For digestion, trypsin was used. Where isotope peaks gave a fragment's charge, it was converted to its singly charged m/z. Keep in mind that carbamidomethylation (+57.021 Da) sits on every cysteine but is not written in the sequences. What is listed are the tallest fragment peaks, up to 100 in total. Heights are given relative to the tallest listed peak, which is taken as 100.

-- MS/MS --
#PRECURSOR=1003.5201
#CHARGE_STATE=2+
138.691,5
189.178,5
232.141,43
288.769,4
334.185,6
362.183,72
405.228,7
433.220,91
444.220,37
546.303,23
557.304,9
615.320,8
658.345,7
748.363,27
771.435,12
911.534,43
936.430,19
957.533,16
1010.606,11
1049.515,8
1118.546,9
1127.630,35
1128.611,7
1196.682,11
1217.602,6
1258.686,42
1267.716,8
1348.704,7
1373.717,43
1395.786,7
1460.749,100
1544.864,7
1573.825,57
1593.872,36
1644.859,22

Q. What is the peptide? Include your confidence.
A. [Gln->pyro-Glu]-QIHALSDMGISVLTLPDGR 99%

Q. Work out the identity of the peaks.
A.
- 232.141: y2
- 334.185: a3
- 362.183: b3
- 405.228: a4
- 433.220: b4
- 444.220: y4
- 546.303: b5
- 557.304: y5
- 615.320: b6-H2O
- 658.345: y6
- 748.363: b7
- 771.435: y7
- 936.430: b9
- 957.533: y9
- 1049.515: b10
- 1127.630: y11
- 1217.602: b12-H2O
- 1258.686: y12
- 1348.704: b13
- 1373.717: y13
- 1460.749: y14
- 1573.825: y15
- 1644.859: y16

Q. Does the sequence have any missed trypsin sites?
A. No.

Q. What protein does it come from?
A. alpha-1,2-Mannosidase (LOC113495555, A0A7E5VP90, Trichoplusia ni), residues 545 to 563.